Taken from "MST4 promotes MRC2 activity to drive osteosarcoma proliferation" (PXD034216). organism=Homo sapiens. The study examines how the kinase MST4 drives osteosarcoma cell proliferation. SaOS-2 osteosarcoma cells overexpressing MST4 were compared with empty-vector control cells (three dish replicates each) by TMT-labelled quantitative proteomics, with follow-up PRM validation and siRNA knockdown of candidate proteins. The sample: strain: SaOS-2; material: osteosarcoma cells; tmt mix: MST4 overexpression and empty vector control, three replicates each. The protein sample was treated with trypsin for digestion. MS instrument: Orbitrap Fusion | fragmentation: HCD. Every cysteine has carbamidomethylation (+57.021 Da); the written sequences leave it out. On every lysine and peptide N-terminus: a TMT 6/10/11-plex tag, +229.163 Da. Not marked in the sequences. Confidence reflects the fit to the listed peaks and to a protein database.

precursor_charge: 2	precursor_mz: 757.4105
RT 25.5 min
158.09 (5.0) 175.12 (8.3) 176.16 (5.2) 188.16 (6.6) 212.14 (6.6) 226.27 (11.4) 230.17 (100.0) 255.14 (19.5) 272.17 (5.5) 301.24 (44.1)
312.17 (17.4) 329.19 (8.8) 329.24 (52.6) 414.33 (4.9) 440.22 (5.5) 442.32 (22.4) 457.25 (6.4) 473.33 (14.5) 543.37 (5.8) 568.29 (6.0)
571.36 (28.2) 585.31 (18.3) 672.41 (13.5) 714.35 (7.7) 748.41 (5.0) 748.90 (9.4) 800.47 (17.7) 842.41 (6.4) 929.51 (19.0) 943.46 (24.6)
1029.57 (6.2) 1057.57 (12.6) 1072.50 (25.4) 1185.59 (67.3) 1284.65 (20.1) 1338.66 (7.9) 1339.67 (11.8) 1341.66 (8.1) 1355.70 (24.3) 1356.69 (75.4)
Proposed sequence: VLETQEQQGPR - secure, 99%
Chemical formula: C61[13C]4H109N18[15N]O22 | Theoretical neutral mass: 1512.8099 Da | Intensity explained: 74% | Bond coverage: 10 of 10
Peak annotations: cleaved tag = 230.17; y10 = 1185.59; b1 = 329.24; a1 = 301.24; b3 = 571.36; y9 = 1072.50; y8 = 943.46; b2 = 442.32; y2-NH3 = 255.14; b6 = 929.51; y5 = 585.31; b5 = 800.47; y3-NH3 = 312.17; b4 = 672.41; b7 = 1057.57; prec-NH3^2+ = 748.90; y3 = 329.19; y1 = 175.12; y6 = 714.35; y4 = 457.25; y7 = 842.41; y5-NH3 = 568.29; a3 = 543.37; y2 = 272.17; y4-NH3 = 440.22; y1-NH3 = 158.09; prec-H2O^2+ = 748.41; a2 = 414.33